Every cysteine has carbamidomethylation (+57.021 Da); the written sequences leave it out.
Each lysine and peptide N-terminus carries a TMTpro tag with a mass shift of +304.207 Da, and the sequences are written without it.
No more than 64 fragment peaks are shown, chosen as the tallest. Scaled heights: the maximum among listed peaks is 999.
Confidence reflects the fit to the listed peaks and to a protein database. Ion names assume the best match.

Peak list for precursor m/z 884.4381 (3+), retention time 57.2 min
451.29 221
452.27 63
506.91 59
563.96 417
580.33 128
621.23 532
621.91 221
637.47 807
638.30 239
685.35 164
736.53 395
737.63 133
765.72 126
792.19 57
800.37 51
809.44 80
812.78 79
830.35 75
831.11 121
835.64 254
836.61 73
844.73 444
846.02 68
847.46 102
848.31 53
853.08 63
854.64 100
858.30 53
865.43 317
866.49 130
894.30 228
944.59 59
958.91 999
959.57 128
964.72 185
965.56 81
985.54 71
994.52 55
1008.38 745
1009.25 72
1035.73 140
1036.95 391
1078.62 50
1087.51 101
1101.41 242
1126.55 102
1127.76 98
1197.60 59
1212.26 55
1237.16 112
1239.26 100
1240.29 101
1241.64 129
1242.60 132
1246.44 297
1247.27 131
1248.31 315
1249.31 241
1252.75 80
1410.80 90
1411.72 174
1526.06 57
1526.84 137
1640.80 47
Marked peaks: [(451.29, "y1"), (452.27, "y1 isotope"), (563.96, "b6++"), (580.33, "y2"), (621.23, "b7++"), (637.47, "y3"), (638.30, "y3 isotope"), (685.35, "b8++"), (736.53, "y4"), (737.63, "y4 isotope"), (765.72, "b9++"), (835.64, "b11-H2O++"), (844.73, "b11++"), (847.46, "y5-H2O"), (848.31, "y5-H2O isotope"), (865.43, "y5"), (866.49, "y5 isotope"), (894.30, "b12++"), (958.91, "b13++"), (964.72, "y6"), (965.56, "y6 isotope"), (994.52, "b5-NH3"), (1008.38, "b14++"), (1035.73, "y7"), (1036.95, "b15++"), (1101.41, "b16++"), (1126.55, "b6"), (1241.64, "b7"), (1410.80, "y10"), (1526.06, "y11"), (1640.80, "y12")]
Plausible peptides:
  RNYSWDDQCSAVEVGEK (0.99)
PTMs: only the fixed ones
Monoisotopic mass: 2650.2943 Da
Bonds covered: 12 of 16
Protein match: Zinc finger FYVE domain-containing protein 9 (ZFYVE9, O95405)
Taxon: Homo sapiens
Stretches of unproven order: R1-W5

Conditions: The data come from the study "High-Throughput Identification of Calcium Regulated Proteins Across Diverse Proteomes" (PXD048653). Source species: Homo sapiens. Recorded for this sample: strain: HEK293T; material: cell lysate, soluble fraction after heating; treatment: thermal gradient 42-62 °C (PISA); fraction: 2. Digestion: trypsin. MS instrument: Orbitrap Eclipse | fragmentation: CID. Low-resolution MS/MS; allow 0.5 m/z on fragment masses.